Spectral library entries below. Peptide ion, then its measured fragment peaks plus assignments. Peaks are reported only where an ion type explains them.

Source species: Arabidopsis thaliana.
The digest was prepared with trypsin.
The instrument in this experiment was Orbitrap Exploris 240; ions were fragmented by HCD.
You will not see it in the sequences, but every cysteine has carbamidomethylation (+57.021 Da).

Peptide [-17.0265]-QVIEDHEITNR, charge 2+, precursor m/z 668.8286
110.071: 99 imm(H)
175.120: 100 y1+
183.114: 38 a2+
385.203: 66 y6++
390.209: 58 y3+
442.719: 43 y7++
503.294: 55 y4+
563.781: 45 y9++
632.344: 79 y5+
659.833: 59 precursor-H2O++
769.405: 51 y6+
834.379: 55 b7+
884.433: 55 y7+
1013.476: 48 y8+
P(correct): 0.99

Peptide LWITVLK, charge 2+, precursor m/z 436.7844
129.103: 69 y1-H2O+
130.087: 20 y1-NH3+
147.115: 25 y1+
159.092: 54 imm(W)
260.199: 40 y2+
272.176: 80 a2+
296.199: 40 ITV-H2O internal
300.173: 53 b2+
314.208: 16 ITV internal
359.270: 16 y3+
460.312: 33 y4+
573.396: 100 y5+
759.479: 50 y6+
P(correct): 0.99

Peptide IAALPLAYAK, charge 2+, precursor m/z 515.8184
129.103: 30 y1-H2O+
130.087: 14 y1-NH3+
136.076: 20 imm(Y)
147.113: 39 y1+
157.134: 71 a2+
183.150: 10 LP-CO internal
185.129: 100 b2+
211.145: 17 LP internal
256.166: 71 b3+
282.182: 24 ALP internal
331.698: 13 y6++
381.214: 16 y3+
445.244: 14 PLAY internal
452.251: 15 y4+
662.389: 91 y6+
775.467: 19 y7+
846.512: 38 y8+
917.553: 27 y9+
P(correct): 0.99

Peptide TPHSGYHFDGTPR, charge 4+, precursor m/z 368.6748
110.071: 100 imm(H)
120.081: 55 imm(F)
136.076: 14 imm(Y)
136.590: 15 y2++
175.119: 35 y1+
207.125: 8 PH-CO internal
225.100: 6 HS internal
235.120: 33 PH internal
255.146: 13 y2-NH3+
272.173: 61 y2+
415.202: 6 y7++
425.196: 25 y11+++
430.243: 20 y4+
445.184: 8 HSGY internal
457.545: 13 y12+++
542.239: 6 PHSGY internal
545.265: 20 y5+
568.759: 16 y10++
628.284: 5 y11-H2O++
637.292: 9 y11++
692.340: 21 y6+
P(correct): 0.99